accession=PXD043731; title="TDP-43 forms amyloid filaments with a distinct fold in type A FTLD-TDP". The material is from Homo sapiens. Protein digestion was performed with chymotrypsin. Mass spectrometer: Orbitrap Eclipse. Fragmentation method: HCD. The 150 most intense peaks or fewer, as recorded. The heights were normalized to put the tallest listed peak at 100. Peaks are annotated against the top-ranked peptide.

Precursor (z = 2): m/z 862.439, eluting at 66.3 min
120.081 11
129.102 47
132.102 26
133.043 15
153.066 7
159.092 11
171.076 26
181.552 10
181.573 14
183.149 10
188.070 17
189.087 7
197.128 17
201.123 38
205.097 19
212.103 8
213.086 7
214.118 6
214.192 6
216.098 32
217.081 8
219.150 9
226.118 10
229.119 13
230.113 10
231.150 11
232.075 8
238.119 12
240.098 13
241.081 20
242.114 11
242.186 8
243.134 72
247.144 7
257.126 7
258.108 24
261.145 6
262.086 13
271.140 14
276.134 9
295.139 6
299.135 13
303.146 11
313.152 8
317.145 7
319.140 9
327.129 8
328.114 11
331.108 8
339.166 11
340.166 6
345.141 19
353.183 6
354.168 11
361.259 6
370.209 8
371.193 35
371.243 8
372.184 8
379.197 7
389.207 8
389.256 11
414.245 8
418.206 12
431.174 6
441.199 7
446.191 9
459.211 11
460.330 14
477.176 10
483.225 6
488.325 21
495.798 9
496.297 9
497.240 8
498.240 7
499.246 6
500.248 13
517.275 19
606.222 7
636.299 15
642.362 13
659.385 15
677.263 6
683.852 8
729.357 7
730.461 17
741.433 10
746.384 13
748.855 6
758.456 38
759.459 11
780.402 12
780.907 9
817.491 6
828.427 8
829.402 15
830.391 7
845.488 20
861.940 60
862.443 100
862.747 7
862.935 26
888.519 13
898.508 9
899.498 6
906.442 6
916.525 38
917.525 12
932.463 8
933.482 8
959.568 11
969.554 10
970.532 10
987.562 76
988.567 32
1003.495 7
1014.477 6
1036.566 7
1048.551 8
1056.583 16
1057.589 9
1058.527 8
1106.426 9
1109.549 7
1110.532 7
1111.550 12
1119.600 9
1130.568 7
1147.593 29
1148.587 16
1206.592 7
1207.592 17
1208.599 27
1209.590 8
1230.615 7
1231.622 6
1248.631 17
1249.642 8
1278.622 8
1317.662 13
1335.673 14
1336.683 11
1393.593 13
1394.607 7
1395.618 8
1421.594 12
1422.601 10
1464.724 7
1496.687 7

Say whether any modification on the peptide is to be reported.
Yes: carbamidomethylation on C11.

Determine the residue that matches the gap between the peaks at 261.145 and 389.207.
The spacing comes out at 128.062. That corresponds to glutamine (Q), residue mass 128.059.

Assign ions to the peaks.
parent^2 (862.443), b10 (987.562), y2-18 (243.134), b9 (916.525), b7 (758.456), y3-18 (371.193), b10 iso1 (988.567), b11 (1147.593), y1 (132.102), b4 (488.325), b8 (845.488), SQE internal (345.141), a7 (730.461), b12 (1248.631), b11 iso1 (1148.587), imm(C(cam)) (133.043), b6 (659.385), VGN internal (271.140), a4 (460.330), b13 (1335.673), TSQ-18 internal (299.135), b13-18 (1317.662), b6-17 (642.362), b9 iso1 (917.525), FVGN internal (418.206), a10 (959.568), b3 (389.256), b7 iso1 (759.459), y4-17 (459.211), imm(F) (120.081), b13 iso1 (1336.683), SAA internal (230.113), b10-18 (969.554), C[+57.0215]TSQ internal (477.176), b7-17 (741.433), b10-17 (970.532), TSQE internal (446.191), b9-18 (898.508), a11 (1119.600), VGNV internal (370.209), SAA-18 internal (212.103), b2 (242.186), y3 (389.207), b12 iso1 (1249.642), b8-18^2 (414.245), SQE-18 internal (327.129), b3-18 (371.243), b11-17 (1130.568), b12-18 (1230.615), TSQ internal (317.145), b12-18 iso1 (1231.622), a8 (817.491), b9-17 (899.498), a3 (361.259), a2 (214.192), y2 (261.145)

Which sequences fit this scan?
KIFVGNVSAAC[+57.0215]TSQEL (confident, 99%)

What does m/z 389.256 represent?
The peak at m/z 389.256 comes from b3, that is, the first 3 residues (KIF), charge 1+.